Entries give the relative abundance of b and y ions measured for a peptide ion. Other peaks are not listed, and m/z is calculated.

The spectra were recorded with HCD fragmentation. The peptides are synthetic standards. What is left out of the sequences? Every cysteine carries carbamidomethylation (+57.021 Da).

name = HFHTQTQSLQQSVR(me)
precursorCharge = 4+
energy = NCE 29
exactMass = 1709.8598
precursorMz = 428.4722
Peak | mz | Abund | annotation
----- | ----- | ----- | -----
1 | 189.135 | 46 | y1+
2 | 285.135 | 10 | b2+
3 | 288.203 | 20 | y2+
4 | 326.154 | 15 | b5++
5 | 375.235 | 67 | y3+
6 | 376.677 | 21 | b6++
7 | 422.194 | 10 | b3+
8 | 440.707 | 45 | b7++
9 | 484.223 | 72 | b8++
10 | 503.294 | 100 | y4+
11 | 540.765 | 7 | b9++
12 | 631.352 | 47 | y5+
13 | 752.347 | 12 | b6+
14 | 967.438 | 7 | b8+

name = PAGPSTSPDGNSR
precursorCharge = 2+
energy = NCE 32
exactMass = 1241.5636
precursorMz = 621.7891
Peak | mz | Abund | annotation
----- | ----- | ----- | -----
1 | 169.097 | 55 | b2+
2 | 175.119 | 13 | y1+
3 | 226.119 | 59 | b3+
4 | 262.151 | 6 | y2+
5 | 410.203 | 6 | b5+
6 | 433.215 | 44 | y4+
7 | 509.233 | 49 | y10++
8 | 537.744 | 33 | y11++
9 | 573.263 | 11 | y12++
10 | 598.283 | 6 | b7+
11 | 645.295 | 100 | y6+
12 | 732.327 | 68 | y7+
13 | 833.375 | 48 | y8+
14 | 920.407 | 33 | y9+
15 | 1017.460 | 48 | y10+
16 | 1074.481 | 83 | y11+
17 | 1145.518 | 42 | y12+

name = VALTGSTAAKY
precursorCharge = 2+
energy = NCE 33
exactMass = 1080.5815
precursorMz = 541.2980
Peak | mz | Abund | annotation
----- | ----- | ----- | -----
1 | 171.113 | 100 | b2+
2 | 182.081 | 29 | y1+
3 | 284.197 | 16 | b3+
4 | 310.176 | 34 | y2+
5 | 381.213 | 19 | y3+
6 | 385.245 | 7 | b4+
7 | 399.703 | 3 | y8++
8 | 452.250 | 12 | y4+
9 | 456.245 | 4 | y9++
10 | 553.298 | 12 | y5+
11 | 640.330 | 12 | y6+
12 | 697.352 | 68 | y7+
13 | 798.399 | 92 | y8+
14 | 911.483 | 56 | y9+
15 | 982.520 | 31 | y10+

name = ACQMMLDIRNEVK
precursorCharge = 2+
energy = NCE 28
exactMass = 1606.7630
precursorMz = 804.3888
Peak | mz | Abund | annotation
----- | ----- | ----- | -----
1 | 147.113 | 47 | y1+
2 | 232.075 | 61 | b2+
3 | 246.181 | 66 | y2+
4 | 360.134 | 92 | b3+
5 | 489.267 | 12 | y4+
6 | 491.174 | 55 | b4+
7 | 559.305 | 10 | y9++
8 | 622.215 | 31 | b5+
9 | 645.368 | 29 | y5+
10 | 681.802 | 40 | b11++
11 | 688.855 | 63 | y11++
12 | 735.299 | 11 | b6+
13 | 758.452 | 100 | y6+
14 | 768.870 | 46 | y12++
15 | 850.326 | 14 | b7+
16 | 873.479 | 67 | y7+
17 | 986.563 | 86 | y8+
18 | 1117.603 | 91 | y9+
19 | 1119.511 | 14 | b9+
20 | 1233.554 | 14 | b10+
21 | 1248.644 | 70 | y10+
22 | 1362.596 | 67 | b11+
23 | 1376.703 | 41 | y11+
24 | 1461.665 | 52 | b12+

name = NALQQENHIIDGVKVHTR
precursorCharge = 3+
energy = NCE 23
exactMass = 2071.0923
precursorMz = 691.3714
Peak | mz | Abund | annotation
----- | ----- | ----- | -----
1 | 175.119 | 3 | y1+
2 | 186.087 | 34 | b2+
3 | 276.167 | 2 | y2+
4 | 299.171 | 49 | b3+
5 | 398.743 | 47 | y7++
6 | 413.226 | 2 | y3+
7 | 427.230 | 14 | b4+
8 | 456.257 | 2 | y8++
9 | 512.294 | 9 | y4+
10 | 512.799 | 6 | y9++
11 | 555.289 | 3 | b5+
12 | 569.341 | 3 | y10++
13 | 637.870 | 7 | y11++
14 | 640.389 | 8 | y5+
15 | 684.331 | 2 | b6+
16 | 694.891 | 16 | y12++
17 | 759.413 | 27 | y13++
18 | 796.479 | 7 | y7+
19 | 823.442 | 66 | y14++
20 | 887.471 | 100 | y15++
21 | 911.506 | 8 | y8+
22 | 944.013 | 51 | y16++
23 | 1024.590 | 3 | y9+
24 | 1276.628 | 11 | b11+